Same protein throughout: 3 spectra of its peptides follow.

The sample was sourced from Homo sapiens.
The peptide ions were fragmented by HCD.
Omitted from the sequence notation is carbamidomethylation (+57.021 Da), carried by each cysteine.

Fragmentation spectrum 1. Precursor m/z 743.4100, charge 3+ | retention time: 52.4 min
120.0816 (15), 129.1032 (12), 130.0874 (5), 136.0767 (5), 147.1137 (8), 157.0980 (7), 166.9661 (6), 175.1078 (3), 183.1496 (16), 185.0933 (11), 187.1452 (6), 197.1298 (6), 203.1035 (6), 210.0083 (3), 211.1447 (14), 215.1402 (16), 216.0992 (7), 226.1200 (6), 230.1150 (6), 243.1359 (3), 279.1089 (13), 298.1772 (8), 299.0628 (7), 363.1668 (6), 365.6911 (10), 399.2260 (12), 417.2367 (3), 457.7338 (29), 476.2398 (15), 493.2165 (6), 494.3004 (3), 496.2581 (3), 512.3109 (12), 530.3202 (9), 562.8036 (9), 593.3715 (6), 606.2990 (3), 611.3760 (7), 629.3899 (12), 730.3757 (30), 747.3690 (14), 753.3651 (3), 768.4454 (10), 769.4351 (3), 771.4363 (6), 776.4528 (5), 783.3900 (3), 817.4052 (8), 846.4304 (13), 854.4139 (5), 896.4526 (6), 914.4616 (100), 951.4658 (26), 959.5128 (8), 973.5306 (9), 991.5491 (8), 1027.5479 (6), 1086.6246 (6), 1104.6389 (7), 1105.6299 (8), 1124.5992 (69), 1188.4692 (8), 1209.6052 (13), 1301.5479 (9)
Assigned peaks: y1 +K (147.11) | y6 (730.38) | y6^2+ (365.69) | y7 +S (817.41) | y8 +P (914.46) | y8^2+ (457.73) | y9 +L (1027.55) | y10 +P (1124.60) | y10^2+ (562.80) | b2 +TT (203.10) | b4 +LT (417.24) | b5 +I (530.32) | b6 +V (629.39) | b7 +F (776.45) | b9 +SQ (991.55) | b10 +L (1104.64) | y1-H2O (129.10) | y1-NH3 (130.09) | y8-H2O (896.45) | b2-H2O (185.09) | b3-H2O (298.18) | b4-H2O (399.23) | b5-H2O (512.31) | b6-H2O (611.38) | b9-H2O (973.53) | b10-H2O (1086.62) | a2 (175.11) | internal LP-CO (183.15) | internal TL-CO (187.15) | internal TL-H2O (197.13) | internal LP (211.14) | internal TL (215.14) | internal SQ (216.10) | internal PQ (226.12) | internal TQ (230.12) | internal FSQ (363.17) | imm(F) (120.08)
First choice: TTLTIVFSQLPLPSPQETQK
Probability: 99%
Not ruled out: none found

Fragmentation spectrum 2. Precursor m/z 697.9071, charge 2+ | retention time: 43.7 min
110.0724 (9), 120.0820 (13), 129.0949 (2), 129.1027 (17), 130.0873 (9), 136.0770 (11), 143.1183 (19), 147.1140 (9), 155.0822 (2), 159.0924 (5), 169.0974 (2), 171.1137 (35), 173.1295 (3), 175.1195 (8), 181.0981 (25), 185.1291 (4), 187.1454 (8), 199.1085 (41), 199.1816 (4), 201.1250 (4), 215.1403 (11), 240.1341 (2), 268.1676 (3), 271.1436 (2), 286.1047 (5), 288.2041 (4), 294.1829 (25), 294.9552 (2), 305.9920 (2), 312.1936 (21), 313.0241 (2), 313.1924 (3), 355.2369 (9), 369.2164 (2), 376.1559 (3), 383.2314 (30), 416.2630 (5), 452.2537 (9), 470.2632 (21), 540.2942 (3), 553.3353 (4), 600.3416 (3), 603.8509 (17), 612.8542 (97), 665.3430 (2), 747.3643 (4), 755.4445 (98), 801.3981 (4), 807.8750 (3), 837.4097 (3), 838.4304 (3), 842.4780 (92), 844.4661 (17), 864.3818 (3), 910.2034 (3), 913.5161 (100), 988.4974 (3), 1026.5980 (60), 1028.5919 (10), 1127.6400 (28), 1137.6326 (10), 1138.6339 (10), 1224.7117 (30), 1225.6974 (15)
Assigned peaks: y1 +R (175.12) | y2 +L (288.20) | y3 +Q (416.26) | y6 +PLE (755.44) | y7 +S (842.48) | y8 +A (913.52) | y9 +L (1026.60) | y10 +T (1127.64) | y11 +P (1224.71) | y11^2+ (612.85) | b2 +AV (171.11) | b3 +P (268.17) | b4 +T (369.22) | b6 +LA (553.34) | y11-H2O^2+ (603.85) | a2 (143.12) | internal PT-H2O (181.10) | internal LA (185.13) | internal TL-CO (187.15) | internal PT (199.11) | internal TL (215.14) | internal PTL-H2O (294.18) | internal PTL (312.19) | internal PTLA (383.23) | internal PTLAS (470.26)
First choice: AVPTLASPLEQLR
Probability: 99%
Not ruled out: none found

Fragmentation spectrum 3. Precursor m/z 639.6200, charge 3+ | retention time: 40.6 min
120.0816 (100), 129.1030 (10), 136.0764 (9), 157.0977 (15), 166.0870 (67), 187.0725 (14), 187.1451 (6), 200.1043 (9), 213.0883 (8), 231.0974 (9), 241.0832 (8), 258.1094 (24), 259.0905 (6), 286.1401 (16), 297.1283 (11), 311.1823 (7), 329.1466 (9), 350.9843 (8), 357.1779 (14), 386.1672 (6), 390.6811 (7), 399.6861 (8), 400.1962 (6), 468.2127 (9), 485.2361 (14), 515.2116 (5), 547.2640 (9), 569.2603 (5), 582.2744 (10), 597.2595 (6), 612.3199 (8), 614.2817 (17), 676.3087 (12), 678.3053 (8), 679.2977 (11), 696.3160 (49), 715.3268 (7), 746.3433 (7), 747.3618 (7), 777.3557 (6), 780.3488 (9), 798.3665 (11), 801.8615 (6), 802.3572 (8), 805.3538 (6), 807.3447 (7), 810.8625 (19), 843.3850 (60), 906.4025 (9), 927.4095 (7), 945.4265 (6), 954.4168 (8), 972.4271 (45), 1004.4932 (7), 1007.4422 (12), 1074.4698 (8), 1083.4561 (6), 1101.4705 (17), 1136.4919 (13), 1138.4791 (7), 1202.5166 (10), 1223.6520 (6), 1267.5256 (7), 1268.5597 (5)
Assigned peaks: y1 +F (166.09) | y2 +M (297.13) | y4 +RE (582.27) | y5 +N (696.32) | y6 +F (843.39) | y7 +E (972.43) | y8 +E (1101.47) | y9 +T (1202.52) | b2 +VG (157.10) | b3 +E (286.14) | b4 +A (357.18) | b5 +Q (485.24) | b6 +E (614.28) | b7 +T (715.33) | b9 +TE (945.43) | b10 +E (1074.47) | b13^2+ +FNR (746.34) | b14^2+ +E (810.86) | y5-H2O (678.31) | y7-H2O (954.42) | y8-H2O (1083.46) | y13-H2O^2+ (807.34) | b5-NH3 (468.21) | b6-NH3 (597.26) | b8-H2O (798.37) | b9-H2O (927.41) | b14-H2O^2+ (801.86) | b14-NH3^2+ (802.36) | a2 (129.10) | internal GE (187.07) | internal AQ (200.10) | internal ET-H2O (213.09) | internal ET (231.10) | internal QE (258.11) | internal EAQ (329.15) | internal GEAQ (386.17) | internal NRE (400.20) | internal EFNR (547.26) | imm(F) (120.08)
First choice: VGEAQETTEEFNREMF
Probability: 99%
Not ruled out: none found

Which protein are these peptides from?
Cyclin-D1-binding protein 1 (CCNDBP1, O95273).

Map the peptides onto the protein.
AVPTLASPLEQLR (10-22), VGEAQETTEEFNREMF (37-52), TTLTIVFSQLPLPSPQETQK (68-87).

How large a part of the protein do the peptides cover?
The covered part amounts to 49 of 360 residues (14%).